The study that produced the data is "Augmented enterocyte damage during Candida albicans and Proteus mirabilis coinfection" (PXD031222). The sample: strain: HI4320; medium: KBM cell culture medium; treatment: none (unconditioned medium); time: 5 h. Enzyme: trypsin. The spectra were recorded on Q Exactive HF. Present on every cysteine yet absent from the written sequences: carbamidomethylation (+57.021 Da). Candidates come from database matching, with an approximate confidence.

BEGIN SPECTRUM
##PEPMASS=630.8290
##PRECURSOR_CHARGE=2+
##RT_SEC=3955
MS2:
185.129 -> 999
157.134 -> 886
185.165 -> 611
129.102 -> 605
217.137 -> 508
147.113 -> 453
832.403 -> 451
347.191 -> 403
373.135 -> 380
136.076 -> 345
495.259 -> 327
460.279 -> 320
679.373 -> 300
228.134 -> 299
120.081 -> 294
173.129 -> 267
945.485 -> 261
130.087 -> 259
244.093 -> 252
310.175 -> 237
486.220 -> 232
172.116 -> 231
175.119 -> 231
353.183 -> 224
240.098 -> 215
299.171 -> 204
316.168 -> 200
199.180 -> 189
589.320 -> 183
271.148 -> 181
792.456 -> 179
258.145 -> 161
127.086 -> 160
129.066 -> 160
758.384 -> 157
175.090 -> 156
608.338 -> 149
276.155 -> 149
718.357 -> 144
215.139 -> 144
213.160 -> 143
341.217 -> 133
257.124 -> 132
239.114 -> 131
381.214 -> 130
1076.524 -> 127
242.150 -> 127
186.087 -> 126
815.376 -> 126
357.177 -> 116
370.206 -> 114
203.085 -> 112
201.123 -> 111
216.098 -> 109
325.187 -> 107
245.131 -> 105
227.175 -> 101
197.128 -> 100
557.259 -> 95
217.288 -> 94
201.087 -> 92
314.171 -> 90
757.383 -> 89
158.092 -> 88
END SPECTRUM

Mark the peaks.
147.113 -> y1 +K; 276.155 -> y2 +E; 347.191 -> y3 +A; 460.279 -> y4 +L; 589.320 -> y5 +E; 718.357 -> y6 +E; 832.403 -> y7 +N; 945.485 -> y8 +L; 1076.524 -> y9 +M; 185.129 -> b2 +LA; 316.168 -> b3 +M; 129.102 -> y1-H2O; 130.087 -> y1-NH3; 258.145 -> y2-H2O; 815.376 -> y7-NH3; 157.134 -> a2; 314.171 -> int(ELA); 357.177 -> int(LNE); 373.135 -> int(NEE); 486.220 -> int(LNEE)

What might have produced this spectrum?
LAMLNEELAEK
Reliability: near certain
Another precursor seems to contribute: LVQQLALNAYK, 2+, precursor 630.87. Ions: 213.160 -> b2; 310.175 -> y2; 341.217 -> b3; 381.214 -> y3; 495.259 -> y4; 608.338 -> y5; 679.373 -> y6; 792.456 -> y7